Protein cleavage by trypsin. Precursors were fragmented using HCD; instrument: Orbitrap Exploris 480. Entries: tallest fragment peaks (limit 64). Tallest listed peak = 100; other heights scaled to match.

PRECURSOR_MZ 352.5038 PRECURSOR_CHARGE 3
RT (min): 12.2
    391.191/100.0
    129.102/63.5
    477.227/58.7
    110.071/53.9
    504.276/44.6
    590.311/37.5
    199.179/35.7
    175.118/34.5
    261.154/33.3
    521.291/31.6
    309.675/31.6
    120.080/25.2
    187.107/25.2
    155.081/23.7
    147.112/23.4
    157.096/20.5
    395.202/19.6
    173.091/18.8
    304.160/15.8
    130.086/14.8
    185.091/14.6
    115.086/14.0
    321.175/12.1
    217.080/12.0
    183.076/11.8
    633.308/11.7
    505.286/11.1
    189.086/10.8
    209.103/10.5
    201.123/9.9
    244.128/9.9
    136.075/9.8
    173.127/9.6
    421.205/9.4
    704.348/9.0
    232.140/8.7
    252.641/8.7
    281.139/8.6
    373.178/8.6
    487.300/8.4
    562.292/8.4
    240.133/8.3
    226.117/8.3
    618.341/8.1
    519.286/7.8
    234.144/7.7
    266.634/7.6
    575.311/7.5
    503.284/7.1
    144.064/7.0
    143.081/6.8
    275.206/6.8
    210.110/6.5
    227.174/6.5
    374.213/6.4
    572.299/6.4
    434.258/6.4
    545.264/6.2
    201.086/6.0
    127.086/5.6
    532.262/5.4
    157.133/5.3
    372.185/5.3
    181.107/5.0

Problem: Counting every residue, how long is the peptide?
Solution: Length: 9 residues.

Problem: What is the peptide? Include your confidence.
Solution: {"DVHATHYGR": "firm"}

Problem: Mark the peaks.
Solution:
- H immonium, 110.071
- y1, 175.118
- a2, 187.107
- y3, 395.202
- y5, 633.308
- Y immonium, 136.075
- y7 2+, 421.205
- y6, 704.348
- y2, 232.140
- y7 3+, 281.139
- y4 2+, 266.634
- y4, 532.262